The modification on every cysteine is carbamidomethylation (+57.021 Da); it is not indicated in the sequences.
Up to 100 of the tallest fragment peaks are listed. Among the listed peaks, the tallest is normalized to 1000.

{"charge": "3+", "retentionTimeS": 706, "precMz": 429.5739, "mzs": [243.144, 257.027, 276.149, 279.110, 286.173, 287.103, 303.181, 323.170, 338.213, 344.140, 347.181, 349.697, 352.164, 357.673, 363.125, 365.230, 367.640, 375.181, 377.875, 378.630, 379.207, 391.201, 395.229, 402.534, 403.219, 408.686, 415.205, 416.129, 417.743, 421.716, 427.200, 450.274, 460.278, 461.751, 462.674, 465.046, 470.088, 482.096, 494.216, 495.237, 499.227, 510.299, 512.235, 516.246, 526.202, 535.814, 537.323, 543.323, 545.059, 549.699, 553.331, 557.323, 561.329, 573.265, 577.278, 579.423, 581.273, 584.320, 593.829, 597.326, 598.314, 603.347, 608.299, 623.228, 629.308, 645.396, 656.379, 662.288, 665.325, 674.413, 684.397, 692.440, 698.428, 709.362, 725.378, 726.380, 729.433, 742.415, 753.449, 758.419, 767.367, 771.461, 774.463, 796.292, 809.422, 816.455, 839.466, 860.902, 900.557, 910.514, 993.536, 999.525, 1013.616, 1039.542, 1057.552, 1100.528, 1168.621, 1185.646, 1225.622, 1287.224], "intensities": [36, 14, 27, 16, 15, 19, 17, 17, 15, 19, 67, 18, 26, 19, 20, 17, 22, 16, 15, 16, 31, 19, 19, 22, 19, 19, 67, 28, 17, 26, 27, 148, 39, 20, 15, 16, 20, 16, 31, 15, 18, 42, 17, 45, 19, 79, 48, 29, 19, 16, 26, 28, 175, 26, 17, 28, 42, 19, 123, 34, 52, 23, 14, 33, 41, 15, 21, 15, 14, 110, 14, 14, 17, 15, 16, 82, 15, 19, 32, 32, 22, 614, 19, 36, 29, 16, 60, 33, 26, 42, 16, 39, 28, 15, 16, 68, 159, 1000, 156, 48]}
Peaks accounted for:
mz,ion
460.278,y4
561.329,y5 +T
674.413,y6 +L
771.461,y7 +P
450.274,y8²⁺ +K
1013.616,y9 +N
535.814,y10²⁺ +G
1185.646,y11 +N[Deamidated]
516.246,b5
726.380,b7 +PL
543.323,y5-H2O
753.449,y7-H2O
1168.621,y11-NH3
584.320,y11-H2O²⁺
709.362,b7-NH3
809.422,b8-H2O
461.751,b9-H2O²⁺
993.536,b10-H2O
243.144,int NK
Suggested sequence: TN[Deamidated]GNKPLTLAEK, 98%
Mods: deamidation on N2
Chemical formula: C55H95N15O20
Calculated mass: 1285.6878 Da
Mass error: +9.4 ppm
Intensity explained: 54%
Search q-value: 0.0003
Neutral mass: 1285.700 Da
Order not shown by the fragments: L9-K12

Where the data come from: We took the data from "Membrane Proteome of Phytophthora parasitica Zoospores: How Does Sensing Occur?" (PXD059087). The analysed material came from Phytophthora nicotianae. Flagella and cell bodies separated, membrane proteins enriched (Mem-PER kit), SDS-PAGE gel bands trypsin-digested, C18 desalted; nanoElute C18 Aurora column, timsTOF Pro, positive DDA-PASEF, PEAKS label-free quantification. Sample details: material: zoospore cell body membrane fraction; time: zoospore stage; medium: V8 liquid medium, then 2% water agar for 7 days, zoospores released in water; extract: membrane-enriched (Mem-PER), SDS-PAGE gel band in-gel tryptic digest. Peptides were generated by digestion with trypsin. The measurements were made on timsTOF Pro.